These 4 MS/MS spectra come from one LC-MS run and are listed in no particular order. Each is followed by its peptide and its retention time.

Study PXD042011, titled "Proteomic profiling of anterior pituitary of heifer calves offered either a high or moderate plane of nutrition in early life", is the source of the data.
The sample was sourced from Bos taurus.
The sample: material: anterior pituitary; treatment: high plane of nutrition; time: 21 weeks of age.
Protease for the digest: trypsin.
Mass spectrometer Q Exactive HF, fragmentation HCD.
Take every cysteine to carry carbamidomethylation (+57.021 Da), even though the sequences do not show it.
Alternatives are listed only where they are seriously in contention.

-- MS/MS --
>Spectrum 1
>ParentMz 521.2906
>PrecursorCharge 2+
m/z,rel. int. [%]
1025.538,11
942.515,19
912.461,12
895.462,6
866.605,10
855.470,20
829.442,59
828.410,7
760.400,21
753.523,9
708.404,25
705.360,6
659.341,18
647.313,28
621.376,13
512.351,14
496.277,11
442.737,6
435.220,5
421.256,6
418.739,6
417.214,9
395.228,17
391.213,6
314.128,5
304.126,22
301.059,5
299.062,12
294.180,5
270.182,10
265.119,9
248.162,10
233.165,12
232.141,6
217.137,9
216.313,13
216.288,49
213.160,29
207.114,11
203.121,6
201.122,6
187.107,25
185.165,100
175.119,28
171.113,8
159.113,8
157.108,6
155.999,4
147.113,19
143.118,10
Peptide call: VSFSTVVFR
Est. probability: 0.99
Peaks accounted for:
175.119,y1
187.107,b2
708.404,y6
855.470,y7
942.515,y8
621.376,y5
159.113,a2
421.256,y3
157.108,y1-H2O
Probable co-eluting peptide: VLGIYTFTK (2+, m/z 521.30): y1 147.113, b2 213.160, y2 248.162, b3 270.182, y3 395.228, y4 496.277, y5 659.341, y7 829.442
Elution time: 61.9 minutes

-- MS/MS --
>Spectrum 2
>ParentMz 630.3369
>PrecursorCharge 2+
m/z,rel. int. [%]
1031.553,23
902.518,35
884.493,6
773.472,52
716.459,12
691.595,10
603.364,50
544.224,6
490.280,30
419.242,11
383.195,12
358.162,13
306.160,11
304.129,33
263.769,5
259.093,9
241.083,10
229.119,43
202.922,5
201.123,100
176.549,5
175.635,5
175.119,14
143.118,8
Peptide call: DLEEGILALMR
Est. probability: 0.99
Peaks accounted for:
201.123,a2
773.472,y7
603.364,y5
229.119,b2
902.518,y8
490.280,y4
1031.553,y9
175.119,y1
358.162,b3
306.160,y2
419.242,y3
241.083,int. EE-H2O
259.093,int. EE
884.493,y8-H2O
544.224,b5
Elution time: 102.4 minutes

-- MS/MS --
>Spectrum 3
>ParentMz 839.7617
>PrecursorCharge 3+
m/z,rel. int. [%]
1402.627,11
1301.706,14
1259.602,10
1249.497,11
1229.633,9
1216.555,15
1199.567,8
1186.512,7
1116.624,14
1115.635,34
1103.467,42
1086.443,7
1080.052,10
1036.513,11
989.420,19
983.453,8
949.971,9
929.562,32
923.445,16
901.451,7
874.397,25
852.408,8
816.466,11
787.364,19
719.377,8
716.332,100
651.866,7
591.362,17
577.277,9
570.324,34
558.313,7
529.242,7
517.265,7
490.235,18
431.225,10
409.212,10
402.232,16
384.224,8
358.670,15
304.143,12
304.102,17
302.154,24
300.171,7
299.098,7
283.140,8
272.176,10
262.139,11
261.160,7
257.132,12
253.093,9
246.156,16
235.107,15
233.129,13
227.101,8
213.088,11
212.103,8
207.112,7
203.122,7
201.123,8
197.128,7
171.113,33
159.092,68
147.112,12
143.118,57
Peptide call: ILLHNPQLWWLNDSAPESNNR
Est. probability: 0.99
Peaks accounted for:
716.332,y6
159.092,Imm-W
1103.467,y10
1115.635,b9
929.562,b8
874.397,y8
989.420,y9
787.364,y7
490.235,y4
591.362,b5
1216.555,y11
358.670,y6 2+
1301.706,b10
816.466,b7
1402.627,y12
272.176,int. LW-CO
212.103,int. NP
227.101,int. PE
529.242,int. WLND
558.313,b9 2+
1086.443,y10-NH3
300.171,int. LW
Elution time: 77.6 minutes

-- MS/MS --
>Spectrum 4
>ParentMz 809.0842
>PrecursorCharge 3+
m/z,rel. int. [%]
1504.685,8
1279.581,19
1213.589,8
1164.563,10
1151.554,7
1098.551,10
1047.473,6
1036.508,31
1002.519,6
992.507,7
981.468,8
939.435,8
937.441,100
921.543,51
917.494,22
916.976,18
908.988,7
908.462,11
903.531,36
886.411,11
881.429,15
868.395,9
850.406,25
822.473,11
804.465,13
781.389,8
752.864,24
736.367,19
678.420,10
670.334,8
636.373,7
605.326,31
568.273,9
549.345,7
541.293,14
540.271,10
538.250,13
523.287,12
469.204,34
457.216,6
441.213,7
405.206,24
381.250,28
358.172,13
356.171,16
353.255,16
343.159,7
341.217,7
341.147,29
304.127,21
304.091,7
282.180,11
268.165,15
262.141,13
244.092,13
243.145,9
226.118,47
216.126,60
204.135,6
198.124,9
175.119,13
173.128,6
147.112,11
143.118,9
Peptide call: LPAVPTVGSVPQDQVSNMSITER
Est. probability: 0.99
Peaks accounted for:
937.441,y8
921.543,b10
226.118,int. PQ
903.531,b10-H2O
469.204,int. PQDQ
1036.508,y9
605.326,y5
341.147,int. PQD
381.250,b4
850.406,y7
752.864,y13 2+
405.206,y3
1279.581,y11
736.367,y6
353.255,a4
268.165,int. PAV
804.465,b9-H2O
175.119,y1
244.092,int. QD
282.180,b3
822.473,b9
678.420,b7
1164.563,y10
198.124,int. PQ-CO
568.273,int. PQDQV
1504.685,y13
343.159,int. DQV
Probable co-eluting peptide: FAHTNVESLVNKYDDDGEGITLFRPSHLTNKFEDK (5+, m/z 808.20): y1 147.112, y2 262.141, b3 356.171, b4 457.216, y4 538.250, b6 670.334, b8 886.411, b10 1098.551
Elution time: 67.9 minutes